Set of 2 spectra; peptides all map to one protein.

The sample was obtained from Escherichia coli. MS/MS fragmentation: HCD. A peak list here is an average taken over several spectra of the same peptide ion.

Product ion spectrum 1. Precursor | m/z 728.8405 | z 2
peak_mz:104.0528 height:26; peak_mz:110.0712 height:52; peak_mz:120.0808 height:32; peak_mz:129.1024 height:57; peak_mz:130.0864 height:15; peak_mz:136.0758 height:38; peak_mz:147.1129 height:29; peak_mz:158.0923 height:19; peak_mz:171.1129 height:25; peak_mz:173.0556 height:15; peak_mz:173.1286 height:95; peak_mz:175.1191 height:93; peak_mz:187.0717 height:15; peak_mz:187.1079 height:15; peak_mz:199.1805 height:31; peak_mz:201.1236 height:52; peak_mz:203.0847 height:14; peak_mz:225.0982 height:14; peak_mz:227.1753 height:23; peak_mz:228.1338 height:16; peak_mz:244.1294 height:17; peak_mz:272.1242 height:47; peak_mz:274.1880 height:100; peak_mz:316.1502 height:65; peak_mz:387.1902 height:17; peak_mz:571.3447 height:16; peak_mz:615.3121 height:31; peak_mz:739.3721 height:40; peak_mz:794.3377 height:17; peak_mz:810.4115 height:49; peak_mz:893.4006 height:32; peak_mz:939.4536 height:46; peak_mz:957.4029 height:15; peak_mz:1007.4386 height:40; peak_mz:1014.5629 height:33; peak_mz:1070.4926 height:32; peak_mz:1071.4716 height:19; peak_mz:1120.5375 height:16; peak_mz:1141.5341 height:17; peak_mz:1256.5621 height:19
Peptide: SLDAMEAGYSVGTR
Posterior probability: 99%
Identified fragments: 175.1191 y1 +R, 739.3721 y7, 810.4115 y8 +A, 939.4536 y9 +E, 1070.4926 y10 +M, 1141.5341 y11 +A, 1256.5621 y12 +D, 201.1236 b2 +SL, 316.1502 b3 +D, 387.1902 b4 +A, 158.0923 y1-NH3, 173.1286 a2, 187.0717 int(DA), 187.1079 int(SV), 203.0847 int(AM), 244.1294 int(SVG), 104.0528 Imm-M, 136.0758 Imm-Y

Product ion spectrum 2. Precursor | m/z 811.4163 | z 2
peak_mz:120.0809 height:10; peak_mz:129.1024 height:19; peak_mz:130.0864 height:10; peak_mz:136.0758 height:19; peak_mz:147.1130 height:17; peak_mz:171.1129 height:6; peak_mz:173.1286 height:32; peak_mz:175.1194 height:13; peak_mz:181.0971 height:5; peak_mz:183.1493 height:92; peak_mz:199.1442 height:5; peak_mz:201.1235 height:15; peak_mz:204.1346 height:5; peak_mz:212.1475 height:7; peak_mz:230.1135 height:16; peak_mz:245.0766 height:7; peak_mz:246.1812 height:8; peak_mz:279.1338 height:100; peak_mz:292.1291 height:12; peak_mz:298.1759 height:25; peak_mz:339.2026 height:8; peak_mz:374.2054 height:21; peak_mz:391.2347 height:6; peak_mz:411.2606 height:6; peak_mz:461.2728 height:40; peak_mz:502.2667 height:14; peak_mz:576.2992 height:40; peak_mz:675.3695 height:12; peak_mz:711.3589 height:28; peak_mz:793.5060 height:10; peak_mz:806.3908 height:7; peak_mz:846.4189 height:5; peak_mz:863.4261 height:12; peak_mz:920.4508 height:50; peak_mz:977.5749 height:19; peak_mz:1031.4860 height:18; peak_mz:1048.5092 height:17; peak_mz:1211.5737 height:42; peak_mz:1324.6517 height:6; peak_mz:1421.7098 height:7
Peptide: SLPIYQGGMVN(deam)SQVK
Posterior probability: 99%
Identified fragments: 147.1130 y1 +K, 246.1812 y2 +V, 461.2728 y4 +SQ, 576.2992 y5 +N(deam), 675.3695 y6 +V, 863.4261 y8 +GM, 920.4508 y9 +G, 1048.5092 y10 +Q, 1211.5737 y11 +Y, 1324.6517 y12 +I, 1421.7098 y13 +P, 711.3589 y13++, 201.1235 b2 +SL, 298.1759 b3 +P, 411.2606 b4 +I, 129.1024 y1-H2O, 130.0864 y1-NH3, 1031.4860 y10-NH3, 173.1286 a2, 292.1291 int(YQ), 374.2054 int(PIY), 502.2667 int(PIYQ), 136.0758 Imm-Y

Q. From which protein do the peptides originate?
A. Outer membrane protein TolC (tolC, P02930).

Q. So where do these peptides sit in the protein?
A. SLPIYQGGMVNSQVK (311-325), SLDAMEAGYSVGTR (376-389).

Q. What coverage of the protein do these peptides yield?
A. The protein has 493 residues and they cover 29 of them (6%).